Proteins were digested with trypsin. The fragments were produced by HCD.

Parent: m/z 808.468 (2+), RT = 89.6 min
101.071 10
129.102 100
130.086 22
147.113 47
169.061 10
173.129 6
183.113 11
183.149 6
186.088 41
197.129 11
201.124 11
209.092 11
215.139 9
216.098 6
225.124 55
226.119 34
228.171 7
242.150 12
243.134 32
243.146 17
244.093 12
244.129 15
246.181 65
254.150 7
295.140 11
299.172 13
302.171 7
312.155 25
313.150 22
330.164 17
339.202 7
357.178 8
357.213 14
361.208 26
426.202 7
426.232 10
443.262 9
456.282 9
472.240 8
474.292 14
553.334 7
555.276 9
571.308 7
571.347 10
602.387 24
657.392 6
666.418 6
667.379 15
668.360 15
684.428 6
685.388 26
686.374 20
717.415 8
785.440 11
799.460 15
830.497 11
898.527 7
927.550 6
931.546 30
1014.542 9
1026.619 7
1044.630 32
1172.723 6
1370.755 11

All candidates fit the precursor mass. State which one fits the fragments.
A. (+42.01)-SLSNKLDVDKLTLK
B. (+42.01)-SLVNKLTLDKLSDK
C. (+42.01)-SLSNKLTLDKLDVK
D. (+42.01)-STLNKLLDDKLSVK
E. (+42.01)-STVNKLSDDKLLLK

C
Matches (b and y ions) = 7 for A, 3 for B, 15 for C, 3 for D and 6 for E.

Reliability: confident, 99%
Fragment ions:
y1: 147.113
y2: 246.181
y3: 361.208
y4: 474.292
y5: 602.387
y6: 717.415
y7: 830.497
y8: 931.546
y9: 1044.630
y10: 1172.723
b2: 243.134
b3: 330.164
b6: 685.388
b9: 1014.542
b12: 1370.755
y1-H2O: 129.102
y1-NH3: 130.086
y2-H2O: 228.171
y4-H2O: 456.282
y9-H2O: 1026.619
b2-H2O: 225.124
b3-H2O: 312.155
b4-H2O: 426.202
b5-NH3: 555.276
b6-H2O: 667.379
b6-NH3: 668.360
a2: 215.139
a3: 302.171
a6: 657.392
precursor-H2O^2: 799.460
int. LS-CO: 173.129
int. LS-H2O: 183.113
int. LS: 201.124
int. NK: 243.146
int. DK: 244.129
int. LDK: 357.213
int. LSNK: 443.262
int. DKLD: 472.240